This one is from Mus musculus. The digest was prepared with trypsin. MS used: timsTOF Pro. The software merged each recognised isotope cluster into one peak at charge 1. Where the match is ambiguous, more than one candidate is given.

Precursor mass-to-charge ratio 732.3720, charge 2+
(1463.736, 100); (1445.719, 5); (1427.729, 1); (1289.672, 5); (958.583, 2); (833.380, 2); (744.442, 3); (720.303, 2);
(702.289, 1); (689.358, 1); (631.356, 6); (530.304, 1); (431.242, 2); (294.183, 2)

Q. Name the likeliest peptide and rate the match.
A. SSSEDK(hib)ITVHFK
Chance of being right: 90%

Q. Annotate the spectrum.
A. 294.183 is y2; 431.242 is y3; 530.304 is y4; 631.356 is y5; 744.442 is y6; 958.583 is y7; 1289.672 is y10; 720.303 is b6; 833.380 is b7; 702.289 is b6-H2O; 1463.736 is prec

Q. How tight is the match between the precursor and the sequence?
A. The expected m/z is 732.3725, making the error -0.6 ppm.

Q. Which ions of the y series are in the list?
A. y2, y3, y4, y5, y6, y7 and y10.

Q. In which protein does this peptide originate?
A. Adrenodoxin, mitochondrial (Fdx1, P46656), residues 65 to 76.